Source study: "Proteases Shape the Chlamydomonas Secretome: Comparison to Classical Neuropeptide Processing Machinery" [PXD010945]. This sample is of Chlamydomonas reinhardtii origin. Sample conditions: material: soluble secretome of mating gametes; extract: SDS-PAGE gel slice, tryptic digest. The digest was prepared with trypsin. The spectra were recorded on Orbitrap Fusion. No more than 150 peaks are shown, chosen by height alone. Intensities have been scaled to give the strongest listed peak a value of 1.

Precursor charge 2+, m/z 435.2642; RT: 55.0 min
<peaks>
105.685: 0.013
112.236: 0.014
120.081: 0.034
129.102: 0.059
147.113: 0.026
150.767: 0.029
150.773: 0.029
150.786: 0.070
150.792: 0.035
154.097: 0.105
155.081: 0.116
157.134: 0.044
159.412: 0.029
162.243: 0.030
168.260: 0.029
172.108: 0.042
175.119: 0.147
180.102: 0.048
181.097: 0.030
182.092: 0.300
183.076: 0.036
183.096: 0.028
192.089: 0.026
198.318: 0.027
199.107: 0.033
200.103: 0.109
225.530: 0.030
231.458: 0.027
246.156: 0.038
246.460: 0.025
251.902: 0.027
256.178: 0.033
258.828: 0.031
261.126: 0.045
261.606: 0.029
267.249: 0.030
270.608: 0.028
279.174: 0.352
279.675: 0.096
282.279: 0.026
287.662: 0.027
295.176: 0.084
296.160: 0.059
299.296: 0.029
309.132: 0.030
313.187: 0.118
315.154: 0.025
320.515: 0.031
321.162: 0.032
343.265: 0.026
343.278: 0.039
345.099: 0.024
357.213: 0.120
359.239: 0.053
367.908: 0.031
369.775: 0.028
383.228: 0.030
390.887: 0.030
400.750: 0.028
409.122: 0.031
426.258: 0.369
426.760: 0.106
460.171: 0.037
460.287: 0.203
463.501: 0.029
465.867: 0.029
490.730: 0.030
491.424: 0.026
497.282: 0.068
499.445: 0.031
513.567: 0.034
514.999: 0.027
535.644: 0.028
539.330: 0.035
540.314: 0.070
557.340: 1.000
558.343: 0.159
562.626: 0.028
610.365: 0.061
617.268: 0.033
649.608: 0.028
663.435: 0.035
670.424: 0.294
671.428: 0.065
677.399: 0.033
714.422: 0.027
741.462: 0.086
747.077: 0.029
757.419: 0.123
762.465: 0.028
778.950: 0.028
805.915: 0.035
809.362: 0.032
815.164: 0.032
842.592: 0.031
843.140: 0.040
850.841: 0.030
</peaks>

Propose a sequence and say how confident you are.
QALPTLAR
Posterior probability: 99%

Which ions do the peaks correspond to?
175.119 (y1); 246.156 (y2); 359.239 (y3); 460.287 (y4); 557.340 (y5); 279.174 (y5++); 670.424 (y6); 741.462 (y7); 200.103 (b2); 313.187 (b3); 539.330 (y5-H2O); 540.314 (y5-NH3); 182.092 (b2-H2O); 183.076 (b2-NH3); 295.176 (b3-H2O); 296.160 (b3-NH3); 677.399 (b7-H2O); 172.108 (a2); 426.258 (precursor-H2O++); 181.097 (int(PT-H2O)); 199.107 (int(PT)); 383.228 (int(ALPT)); 183.096 (b2-H2O M+1); 279.675 (y5++ M+1); 426.760 (precursor-H2O++ M+1); 558.343 (y5 M+1); 671.428 (y6 M+1)

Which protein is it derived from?
Importin subunit alpha (CHLRE_04g215850v5, A8J9Q1), residues 243 to 250.

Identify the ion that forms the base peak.
The signal at m/z 557.340 is annotated y5: the last 5 residues (PTLAR), charge 1+.